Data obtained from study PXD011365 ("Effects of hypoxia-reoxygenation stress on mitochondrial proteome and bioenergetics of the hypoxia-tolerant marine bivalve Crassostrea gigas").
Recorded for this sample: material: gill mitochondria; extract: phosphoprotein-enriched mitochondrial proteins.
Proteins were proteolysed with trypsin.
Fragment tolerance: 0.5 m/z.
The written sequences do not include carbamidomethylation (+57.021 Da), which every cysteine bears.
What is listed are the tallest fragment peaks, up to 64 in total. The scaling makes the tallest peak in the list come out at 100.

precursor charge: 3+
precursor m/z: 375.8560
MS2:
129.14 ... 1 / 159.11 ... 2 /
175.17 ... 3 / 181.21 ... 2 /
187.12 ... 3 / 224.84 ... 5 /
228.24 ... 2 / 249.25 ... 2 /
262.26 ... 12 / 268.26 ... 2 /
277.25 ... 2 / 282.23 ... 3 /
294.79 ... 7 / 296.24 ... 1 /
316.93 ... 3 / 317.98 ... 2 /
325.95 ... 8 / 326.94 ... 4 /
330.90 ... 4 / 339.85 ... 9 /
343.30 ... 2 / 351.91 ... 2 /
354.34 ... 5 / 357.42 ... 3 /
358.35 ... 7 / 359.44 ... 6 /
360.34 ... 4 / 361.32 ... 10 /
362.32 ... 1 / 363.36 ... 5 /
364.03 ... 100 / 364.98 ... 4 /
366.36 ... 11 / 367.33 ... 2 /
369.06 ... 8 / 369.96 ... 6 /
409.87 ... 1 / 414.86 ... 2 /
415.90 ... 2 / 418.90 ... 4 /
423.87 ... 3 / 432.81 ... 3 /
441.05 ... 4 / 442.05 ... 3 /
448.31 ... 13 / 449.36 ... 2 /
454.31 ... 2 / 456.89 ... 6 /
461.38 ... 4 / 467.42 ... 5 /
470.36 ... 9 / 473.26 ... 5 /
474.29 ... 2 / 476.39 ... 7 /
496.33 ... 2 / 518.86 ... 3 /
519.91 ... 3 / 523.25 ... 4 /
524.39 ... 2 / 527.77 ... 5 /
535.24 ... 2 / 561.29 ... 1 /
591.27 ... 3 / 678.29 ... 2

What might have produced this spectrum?
1. ADKEFSSVSR | 99%

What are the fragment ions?
ion	m/z
y4	448.31
y2	262.26
y3	361.32
b6++	339.85
y8++	470.36
y1	175.17
b2	187.12
b5	591.27
b6	678.29
y5++	268.26
y4 iso1	449.36
y3 iso1	362.32

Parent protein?
glutaminase (A0A8W8NHI5), residues 205 to 214 (not unique: other genes encoding it, 3).